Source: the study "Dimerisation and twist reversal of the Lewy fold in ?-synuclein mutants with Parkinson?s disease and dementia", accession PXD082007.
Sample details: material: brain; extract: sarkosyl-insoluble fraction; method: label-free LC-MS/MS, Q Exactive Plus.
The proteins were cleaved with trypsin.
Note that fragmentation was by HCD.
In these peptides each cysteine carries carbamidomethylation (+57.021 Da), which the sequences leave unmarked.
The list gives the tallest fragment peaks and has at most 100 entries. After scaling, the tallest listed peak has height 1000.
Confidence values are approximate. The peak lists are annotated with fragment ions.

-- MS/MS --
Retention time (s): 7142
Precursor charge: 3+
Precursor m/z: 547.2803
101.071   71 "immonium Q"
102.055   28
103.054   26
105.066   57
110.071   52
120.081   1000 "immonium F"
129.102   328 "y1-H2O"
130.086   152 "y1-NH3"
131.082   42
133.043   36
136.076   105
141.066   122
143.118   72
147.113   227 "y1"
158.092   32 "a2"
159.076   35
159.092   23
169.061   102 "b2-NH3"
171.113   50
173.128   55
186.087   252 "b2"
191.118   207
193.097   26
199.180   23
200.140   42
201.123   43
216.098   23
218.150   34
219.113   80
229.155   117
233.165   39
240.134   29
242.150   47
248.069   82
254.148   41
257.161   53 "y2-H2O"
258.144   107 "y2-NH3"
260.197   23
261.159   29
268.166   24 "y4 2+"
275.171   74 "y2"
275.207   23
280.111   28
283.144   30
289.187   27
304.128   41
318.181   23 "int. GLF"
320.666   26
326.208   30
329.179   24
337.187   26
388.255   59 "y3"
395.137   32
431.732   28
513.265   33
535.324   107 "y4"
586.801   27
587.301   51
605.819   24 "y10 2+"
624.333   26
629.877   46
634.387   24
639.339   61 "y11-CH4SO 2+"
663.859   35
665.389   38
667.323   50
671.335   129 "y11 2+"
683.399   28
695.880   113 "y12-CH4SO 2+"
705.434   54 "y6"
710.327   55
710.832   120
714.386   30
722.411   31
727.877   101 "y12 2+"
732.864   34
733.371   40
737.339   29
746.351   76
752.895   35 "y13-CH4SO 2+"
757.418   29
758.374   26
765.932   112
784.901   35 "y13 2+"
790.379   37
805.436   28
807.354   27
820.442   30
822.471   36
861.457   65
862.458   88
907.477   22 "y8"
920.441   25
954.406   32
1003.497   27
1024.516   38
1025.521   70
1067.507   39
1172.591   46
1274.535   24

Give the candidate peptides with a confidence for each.
- ANIMRM[+15.9949]SDGLFLQK 85%
- ANIM[+15.9949]RMSDGLFLQK 15%